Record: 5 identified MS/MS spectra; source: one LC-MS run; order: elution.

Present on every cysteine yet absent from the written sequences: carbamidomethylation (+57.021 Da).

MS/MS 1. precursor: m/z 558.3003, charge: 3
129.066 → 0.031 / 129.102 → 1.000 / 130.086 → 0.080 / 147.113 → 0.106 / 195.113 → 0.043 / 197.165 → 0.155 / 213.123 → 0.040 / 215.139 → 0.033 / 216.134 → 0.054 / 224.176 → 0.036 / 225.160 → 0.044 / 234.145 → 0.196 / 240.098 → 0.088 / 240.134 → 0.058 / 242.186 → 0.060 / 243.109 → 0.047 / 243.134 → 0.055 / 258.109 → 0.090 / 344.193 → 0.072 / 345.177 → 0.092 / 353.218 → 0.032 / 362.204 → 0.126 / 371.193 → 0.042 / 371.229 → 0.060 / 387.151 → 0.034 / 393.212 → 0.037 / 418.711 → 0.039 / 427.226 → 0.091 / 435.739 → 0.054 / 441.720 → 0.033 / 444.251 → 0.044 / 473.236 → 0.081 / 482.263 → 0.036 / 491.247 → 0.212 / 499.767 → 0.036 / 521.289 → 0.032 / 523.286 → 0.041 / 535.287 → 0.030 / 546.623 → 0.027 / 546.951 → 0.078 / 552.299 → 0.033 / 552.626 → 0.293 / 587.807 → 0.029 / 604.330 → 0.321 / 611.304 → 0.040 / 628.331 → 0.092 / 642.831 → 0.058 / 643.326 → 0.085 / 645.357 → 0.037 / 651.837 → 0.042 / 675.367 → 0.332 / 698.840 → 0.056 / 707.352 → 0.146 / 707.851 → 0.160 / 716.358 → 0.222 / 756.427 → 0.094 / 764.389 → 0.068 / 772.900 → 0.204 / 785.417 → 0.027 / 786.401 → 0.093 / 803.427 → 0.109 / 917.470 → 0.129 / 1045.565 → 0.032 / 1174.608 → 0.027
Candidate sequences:
1) KIEQEKNQALEQSK 99%
Molecular formula: C70H121N21O26; Organism: Homo sapiens; Observed mass: 1671.879 Da
Annotated peaks:
* 147.113 = y1
* 234.145 = y2
* 362.204 = y3
* 491.247 = y4
* 604.330 = y5
* 675.367 = y6
* 803.427 = y7
* 917.470 = y8
* 1045.565 = y9
* 523.286 = y9++
* 1174.608 = y10
* 587.807 = y10++
* 651.837 = y11++
* 716.358 = y12++
* 772.900 = y13++
* 242.186 = b2
* 371.229 = b3
* 628.331 = b5
* 756.427 = b6
* 435.739 = b7++
* 499.767 = b8++
* 535.287 = b9++
* 129.102 = y1-H2O
* 130.086 = y1-NH3
* 216.134 = y2-H2O
* 344.193 = y3-H2O
* 345.177 = y3-NH3
* 473.236 = y4-H2O
* 785.417 = y7-H2O
* 786.401 = y7-NH3
* 393.212 = y7-H2O++
* 642.831 = y11-H2O++
* 643.326 = y11-NH3++
* 707.352 = y12-H2O++
* 707.851 = y12-NH3++
* 764.389 = y13-NH3++
* 224.176 = b2-H2O
* 225.160 = b2-NH3
* 353.218 = b3-H2O
* 482.263 = b4-NH3
* 611.304 = b5-NH3
* 427.226 = b7-NH3++
* 552.299 = p-H2O+++
* 552.626 = p-NH3+++
* 215.139 = int. IE-CO
* 240.098 = int. EQ-H2O
* 243.109 = int. NQ
* 243.134 = int. IE
* 258.109 = int. EQ
* 371.193 = int. IEQ
* 387.151 = int. EQE

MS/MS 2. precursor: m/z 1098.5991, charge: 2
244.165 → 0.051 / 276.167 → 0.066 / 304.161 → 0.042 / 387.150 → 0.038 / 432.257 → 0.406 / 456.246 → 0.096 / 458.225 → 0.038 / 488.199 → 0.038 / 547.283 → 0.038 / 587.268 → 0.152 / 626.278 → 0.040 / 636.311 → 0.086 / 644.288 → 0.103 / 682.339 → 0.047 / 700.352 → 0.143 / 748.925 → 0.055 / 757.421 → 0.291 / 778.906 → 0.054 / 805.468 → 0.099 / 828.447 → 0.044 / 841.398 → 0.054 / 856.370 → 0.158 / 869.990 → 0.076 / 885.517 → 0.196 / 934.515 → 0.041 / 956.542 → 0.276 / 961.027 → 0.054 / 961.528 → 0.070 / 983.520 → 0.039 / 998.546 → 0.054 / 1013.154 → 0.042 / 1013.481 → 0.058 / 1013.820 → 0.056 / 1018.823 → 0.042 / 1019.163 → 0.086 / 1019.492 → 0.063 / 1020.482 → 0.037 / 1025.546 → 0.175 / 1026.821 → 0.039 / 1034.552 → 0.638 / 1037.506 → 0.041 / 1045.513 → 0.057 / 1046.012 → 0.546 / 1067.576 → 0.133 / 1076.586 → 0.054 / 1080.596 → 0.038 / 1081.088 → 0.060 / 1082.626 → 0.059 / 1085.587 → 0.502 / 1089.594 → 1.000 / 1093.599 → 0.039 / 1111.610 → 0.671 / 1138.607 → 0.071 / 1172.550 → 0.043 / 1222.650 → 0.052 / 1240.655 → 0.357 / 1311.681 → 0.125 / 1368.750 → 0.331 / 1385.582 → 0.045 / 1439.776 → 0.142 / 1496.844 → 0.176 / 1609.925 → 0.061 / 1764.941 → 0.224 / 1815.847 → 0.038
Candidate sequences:
1) VTQEEIKKEPEKPIDREK 99%
Molecular formula: C95H162N26O33; Organism: Homo sapiens; Observed mass: 2195.184 Da
Annotated peaks:
* 432.257 = y3
* 547.283 = y4
* 757.421 = y6
* 885.517 = y7
* 1111.610 = y9
* 1240.655 = y10
* 1368.750 = y11
* 1496.844 = y12
* 748.925 = y12++
* 1609.925 = y13
* 805.468 = y13++
* 869.990 = y14++
* 934.515 = y15++
* 998.546 = y16++
* 458.225 = b4
* 587.268 = b5
* 700.352 = b6
* 828.447 = b7
* 956.542 = b8
* 1085.587 = b9
* 1311.681 = b11
* 1439.776 = b12
* 1764.941 = b15
* 961.027 = b16++
* 1025.546 = b17++
* 1093.599 = y9-H2O
* 1222.650 = y10-H2O
* 682.339 = b6-H2O
* 1067.576 = b9-H2O
* 1089.594 = p-H2O++
* 387.150 = int. QEE
* 488.199 = int. TQEE
* 961.528 = b16++ isotope

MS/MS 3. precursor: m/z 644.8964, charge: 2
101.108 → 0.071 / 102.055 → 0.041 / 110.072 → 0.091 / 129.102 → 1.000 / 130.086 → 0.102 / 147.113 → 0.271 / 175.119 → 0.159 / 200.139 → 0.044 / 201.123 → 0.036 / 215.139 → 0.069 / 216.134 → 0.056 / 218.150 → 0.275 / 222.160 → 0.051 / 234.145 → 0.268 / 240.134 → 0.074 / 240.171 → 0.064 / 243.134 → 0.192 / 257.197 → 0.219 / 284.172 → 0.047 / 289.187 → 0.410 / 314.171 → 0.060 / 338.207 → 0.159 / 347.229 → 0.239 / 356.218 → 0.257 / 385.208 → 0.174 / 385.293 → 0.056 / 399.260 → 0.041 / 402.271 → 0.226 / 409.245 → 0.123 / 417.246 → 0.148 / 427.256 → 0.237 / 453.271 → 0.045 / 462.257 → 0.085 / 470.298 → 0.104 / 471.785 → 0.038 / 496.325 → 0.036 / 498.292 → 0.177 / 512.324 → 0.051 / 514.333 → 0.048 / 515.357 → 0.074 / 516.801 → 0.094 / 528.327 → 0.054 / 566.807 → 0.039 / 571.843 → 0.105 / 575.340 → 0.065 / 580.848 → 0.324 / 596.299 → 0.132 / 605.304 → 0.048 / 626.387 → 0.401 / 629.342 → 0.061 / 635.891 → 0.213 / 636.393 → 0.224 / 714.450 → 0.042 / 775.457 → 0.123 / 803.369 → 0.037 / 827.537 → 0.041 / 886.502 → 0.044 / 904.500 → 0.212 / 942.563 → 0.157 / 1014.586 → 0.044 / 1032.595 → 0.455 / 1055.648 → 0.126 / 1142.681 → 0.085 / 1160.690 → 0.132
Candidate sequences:
1) KKKESILDLSK 99%
Molecular formula: C57H105N15O18; Organism: Homo sapiens; Observed mass: 1287.778 Da
Annotated peaks:
* 147.113 = y1
* 234.145 = y2
* 347.229 = y3
* 462.257 = y4
* 575.340 = y5
* 775.457 = y7
* 904.500 = y8
* 1032.595 = y9
* 516.801 = y9++
* 1160.690 = y10
* 580.848 = y10++
* 257.197 = b2
* 385.293 = b3
* 514.333 = b4
* 714.450 = b6
* 827.537 = b7
* 942.563 = b8
* 471.785 = b8++
* 1055.648 = b9
* 528.327 = b9++
* 1142.681 = b10
* 571.843 = b10++
* 129.102 = y1-H2O
* 130.086 = y1-NH3
* 216.134 = y2-H2O
* 1014.586 = y9-H2O
* 240.171 = b2-NH3
* 496.325 = b4-H2O
* 101.108 = a1
* 635.891 = p-H2O++
* 201.123 = int. SI
* 102.055 = Imm-E
* 636.393 = p-H2O++ isotope

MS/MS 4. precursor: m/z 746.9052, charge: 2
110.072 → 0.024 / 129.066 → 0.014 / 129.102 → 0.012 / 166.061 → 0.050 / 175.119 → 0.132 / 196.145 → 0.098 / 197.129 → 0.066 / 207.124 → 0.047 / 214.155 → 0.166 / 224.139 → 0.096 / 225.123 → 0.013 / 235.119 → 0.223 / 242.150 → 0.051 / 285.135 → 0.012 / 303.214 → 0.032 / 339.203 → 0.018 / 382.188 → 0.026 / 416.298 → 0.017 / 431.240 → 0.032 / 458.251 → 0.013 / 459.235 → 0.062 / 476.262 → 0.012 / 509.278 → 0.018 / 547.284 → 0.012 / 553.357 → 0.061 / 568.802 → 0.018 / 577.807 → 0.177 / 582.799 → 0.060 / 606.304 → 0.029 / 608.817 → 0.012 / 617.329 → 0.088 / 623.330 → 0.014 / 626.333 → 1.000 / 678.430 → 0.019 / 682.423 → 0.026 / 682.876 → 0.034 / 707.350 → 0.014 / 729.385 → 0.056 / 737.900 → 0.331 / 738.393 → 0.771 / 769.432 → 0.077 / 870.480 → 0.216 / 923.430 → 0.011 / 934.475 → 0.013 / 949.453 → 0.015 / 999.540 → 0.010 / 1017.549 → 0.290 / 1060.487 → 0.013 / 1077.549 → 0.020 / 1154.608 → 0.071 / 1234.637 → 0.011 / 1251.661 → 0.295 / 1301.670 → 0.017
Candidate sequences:
1) QLPHFTSEHIKR 99%
Molecular formula: C67H105N21O18; Organism: Homo sapiens; Observed mass: 1491.796 Da
Annotated peaks:
* 175.119 = y1
* 303.214 = y2
* 416.298 = y3
* 553.357 = y4
* 769.432 = y6
* 870.480 = y7
* 1017.549 = y8
* 509.278 = y8++
* 1154.608 = y9
* 577.807 = y9++
* 1251.661 = y10
* 626.333 = y10++
* 682.876 = y11++
* 242.150 = b2
* 339.203 = b3
* 476.262 = b4
* 623.330 = b5
* 999.540 = y8-H2O
* 568.802 = y9-H2O++
* 1234.637 = y10-NH3
* 617.329 = y10-H2O++
* 224.139 = b2-H2O
* 225.123 = b2-NH3
* 458.251 = b4-H2O
* 459.235 = b4-NH3
* 606.304 = b5-NH3
* 707.350 = b6-NH3
* 923.430 = b8-NH3
* 1060.487 = b9-NH3
* 1301.670 = b11-NH3
* 214.155 = a2
* 737.900 = p-H2O++
* 738.393 = p-NH3++
* 207.124 = int. PH-CO
* 235.119 = int. PH
* 285.135 = int. HF
* 382.188 = int. PHF
* 110.072 = Imm-H

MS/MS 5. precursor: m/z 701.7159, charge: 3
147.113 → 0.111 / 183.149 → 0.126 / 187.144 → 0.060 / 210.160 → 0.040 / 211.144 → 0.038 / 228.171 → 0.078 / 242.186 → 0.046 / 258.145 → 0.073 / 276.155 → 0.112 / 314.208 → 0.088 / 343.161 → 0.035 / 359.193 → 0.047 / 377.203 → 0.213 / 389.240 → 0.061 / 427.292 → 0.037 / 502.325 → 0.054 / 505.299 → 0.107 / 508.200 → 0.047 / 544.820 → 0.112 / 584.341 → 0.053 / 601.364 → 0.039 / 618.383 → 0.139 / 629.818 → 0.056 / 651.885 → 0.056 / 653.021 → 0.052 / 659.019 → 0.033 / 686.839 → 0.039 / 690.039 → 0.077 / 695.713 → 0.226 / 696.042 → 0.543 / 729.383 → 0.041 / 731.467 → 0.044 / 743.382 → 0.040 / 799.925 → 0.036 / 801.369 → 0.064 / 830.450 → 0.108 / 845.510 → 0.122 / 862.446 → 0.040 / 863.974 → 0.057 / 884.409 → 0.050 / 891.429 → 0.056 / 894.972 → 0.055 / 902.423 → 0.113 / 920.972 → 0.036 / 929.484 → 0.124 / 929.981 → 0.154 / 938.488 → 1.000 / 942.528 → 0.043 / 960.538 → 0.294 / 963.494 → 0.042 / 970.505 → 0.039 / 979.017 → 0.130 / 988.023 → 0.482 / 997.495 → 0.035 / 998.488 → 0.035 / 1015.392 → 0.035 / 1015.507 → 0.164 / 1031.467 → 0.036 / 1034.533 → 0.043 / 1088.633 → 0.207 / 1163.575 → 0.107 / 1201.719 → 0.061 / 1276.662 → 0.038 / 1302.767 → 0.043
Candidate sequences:
1) KVSENNETIKDNILKTEK 99%
Molecular formula: C89H155N25O33; Organism: Homo sapiens; Observed mass: 2102.126 Da
Annotated peaks:
* 147.113 = y1
* 276.155 = y2
* 377.203 = y3
* 505.299 = y4
* 618.383 = y5
* 731.467 = y6
* 845.510 = y7
* 960.538 = y8
* 1088.633 = y9
* 544.820 = y9++
* 1201.719 = y10
* 601.364 = y10++
* 1302.767 = y11
* 651.885 = y11++
* 830.450 = y14++
* 894.972 = y15++
* 938.488 = y16++
* 988.023 = y17++
* 659.019 = y17+++
* 228.171 = b2
* 801.369 = b7
* 902.423 = b8
* 1015.507 = b9
* 629.818 = b11++
* 686.839 = b12++
* 743.382 = b13++
* 799.925 = b14++
* 863.974 = b15++
* 979.017 = b17++
* 258.145 = y2-H2O
* 359.193 = y3-H2O
* 942.528 = y8-H2O
* 929.484 = y16-H2O++
* 929.981 = y16-NH3++
* 210.160 = b2-H2O
* 211.144 = b2-NH3
* 884.409 = b8-H2O
* 997.495 = b9-H2O
* 998.488 = b9-NH3
* 970.505 = b17-NH3++
* 695.713 = p-H2O+++
* 696.042 = p-NH3+++
* 242.186 = int. IK
* 343.161 = int. DNI

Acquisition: The sample was sourced from Homo sapiens. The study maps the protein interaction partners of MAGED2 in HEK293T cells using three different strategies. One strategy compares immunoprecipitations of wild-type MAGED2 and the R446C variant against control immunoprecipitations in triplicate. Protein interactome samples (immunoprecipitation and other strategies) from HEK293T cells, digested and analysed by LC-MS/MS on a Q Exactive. Experimental condition: strain: HEK293T; material: cells; treatment: control immunoprecipitation. The sample was digested using trypsin. Fragmentation used: HCD.